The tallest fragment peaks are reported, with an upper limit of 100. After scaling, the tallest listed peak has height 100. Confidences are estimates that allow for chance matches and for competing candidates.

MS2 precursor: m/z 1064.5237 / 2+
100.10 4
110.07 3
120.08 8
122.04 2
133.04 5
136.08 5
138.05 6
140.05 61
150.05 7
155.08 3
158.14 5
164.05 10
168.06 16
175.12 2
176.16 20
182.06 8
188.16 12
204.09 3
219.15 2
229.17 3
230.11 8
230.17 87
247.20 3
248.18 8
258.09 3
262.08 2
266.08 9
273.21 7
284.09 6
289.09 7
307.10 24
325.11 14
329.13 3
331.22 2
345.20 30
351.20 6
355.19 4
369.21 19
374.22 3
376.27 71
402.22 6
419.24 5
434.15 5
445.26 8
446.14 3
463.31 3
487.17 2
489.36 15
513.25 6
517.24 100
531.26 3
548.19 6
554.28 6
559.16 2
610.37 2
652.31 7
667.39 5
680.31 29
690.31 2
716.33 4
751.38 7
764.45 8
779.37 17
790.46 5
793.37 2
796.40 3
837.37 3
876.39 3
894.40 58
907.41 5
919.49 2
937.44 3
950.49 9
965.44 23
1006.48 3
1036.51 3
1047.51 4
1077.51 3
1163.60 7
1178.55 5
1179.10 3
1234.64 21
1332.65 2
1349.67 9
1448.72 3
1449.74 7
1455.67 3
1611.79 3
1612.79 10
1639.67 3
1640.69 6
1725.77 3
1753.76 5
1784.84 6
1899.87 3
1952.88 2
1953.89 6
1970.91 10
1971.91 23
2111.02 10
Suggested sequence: (+229.16)-DGDYVDAVNC(+57.02)N(-17.03)GFIK(+229.16) [70%]
Observed mass: 2127.033 Da
What each peak is: 517.24: b3; 230.17: intact tag; 376.27: y1; 894.40: b6; 345.20: b1; 680.31: b4; 965.44: b7; 1234.64: y9; 779.37: b5; 489.36: y2; 950.49: y6; 1349.67: y10; 120.08: F immonium; 751.38: a5; 1163.60: y8; 652.31: a4; 402.22: b2; 133.04: C(cam) immonium; 790.46: y5; 136.08: Y immonium; 1178.55: b9; 1047.51: y7-NH3; 1448.72: y11; 1611.79: y12; 876.39: b6-H2O; 374.22: a2; 937.44: a7; 1639.67: b13; 1332.65: y10-NH3

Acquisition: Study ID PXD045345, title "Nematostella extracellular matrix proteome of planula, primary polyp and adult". Sample from Nematostella vectensis. Conditions of this sample: material: decellularized mesoglea (extracellular matrix). Peptides were produced with trypsin as the protease. The instrument in this experiment was Q Exactive.